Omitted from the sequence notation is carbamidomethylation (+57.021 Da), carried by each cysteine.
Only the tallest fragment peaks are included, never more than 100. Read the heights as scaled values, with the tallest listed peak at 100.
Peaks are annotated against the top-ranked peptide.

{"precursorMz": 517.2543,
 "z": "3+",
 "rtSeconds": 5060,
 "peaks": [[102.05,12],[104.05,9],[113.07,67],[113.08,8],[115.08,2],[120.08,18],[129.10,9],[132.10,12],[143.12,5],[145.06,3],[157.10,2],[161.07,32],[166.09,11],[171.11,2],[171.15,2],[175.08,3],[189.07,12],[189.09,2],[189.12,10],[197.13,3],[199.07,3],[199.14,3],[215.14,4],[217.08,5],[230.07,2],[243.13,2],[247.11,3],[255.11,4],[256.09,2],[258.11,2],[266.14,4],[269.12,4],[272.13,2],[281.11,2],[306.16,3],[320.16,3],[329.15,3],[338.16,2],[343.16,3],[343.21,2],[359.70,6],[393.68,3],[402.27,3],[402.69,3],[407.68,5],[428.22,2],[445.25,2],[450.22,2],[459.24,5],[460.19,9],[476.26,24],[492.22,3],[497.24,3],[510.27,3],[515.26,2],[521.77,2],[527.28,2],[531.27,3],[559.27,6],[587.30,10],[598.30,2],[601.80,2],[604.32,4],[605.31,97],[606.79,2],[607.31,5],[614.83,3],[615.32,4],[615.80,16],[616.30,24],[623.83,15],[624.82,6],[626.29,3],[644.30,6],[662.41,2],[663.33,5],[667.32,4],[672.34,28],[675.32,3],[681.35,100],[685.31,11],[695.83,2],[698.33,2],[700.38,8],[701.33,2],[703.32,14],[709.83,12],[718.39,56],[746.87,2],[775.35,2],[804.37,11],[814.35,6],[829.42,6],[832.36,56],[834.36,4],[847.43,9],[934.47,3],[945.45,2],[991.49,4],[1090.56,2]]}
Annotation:
132.10,y1 +L
189.12,y2 +G
320.16,y3 +M
476.26,y4 +R
605.31,y5 +E
718.39,y6 +I
359.70,y6²⁺
847.43,y7 +E
934.47,y8 +S
991.49,y9 +G
1090.56,y10 +V
623.83,y11²⁺ +R
681.35,y12²⁺ +D
746.87,y13²⁺ +M
189.07,b2 +GM
460.19,b4 +DR
559.27,b5 +V
703.32,b7 +GS
832.36,b8 +E
945.45,b9 +I
615.80,b11²⁺ +ER
709.83,b13²⁺ +MG
459.24,y4-NH3
587.30,y5-H2O
700.38,y6-H2O
829.42,y7-H2O
614.83,y11-H2O²⁺
615.32,y11-NH3²⁺
672.34,y12-H2O²⁺
685.31,b7-H2O
343.16,b7-H2O²⁺
814.35,b8-H2O
407.68,b8-H2O²⁺
606.79,b11-H2O²⁺
161.07,a2
531.27,a5
675.32,a7
804.37,a8
189.09,internal SE-CO
199.07,internal SE-H2O
217.08,internal SE
272.13,internal DR
102.05,immonium E
104.05,immonium M
616.30,b11²⁺ isotope
Ranked matches: {"GMDRVGSEIERMGL": "99%"}
Elemental formula: C62H108N20O22S2 | Intensity explained: 72% | Source protein: Heterogeneous nuclear ribonucleoprotein M (HNRNPM, P52272) | Location: 426-439 | Taxon: Homo sapiens | Neutral mass: 1548.741 Da | Residues whose order the peaks leave open: none

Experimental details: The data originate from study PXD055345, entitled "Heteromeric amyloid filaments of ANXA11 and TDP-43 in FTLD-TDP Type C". Sample species: Homo sapiens. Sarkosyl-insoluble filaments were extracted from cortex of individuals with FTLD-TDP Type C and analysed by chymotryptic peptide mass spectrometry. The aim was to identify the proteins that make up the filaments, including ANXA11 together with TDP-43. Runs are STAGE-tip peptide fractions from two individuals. The proteins underwent chymotrypsin digestion. Peptides were fragmented with HCD and the spectra were recorded on Q Exactive Plus.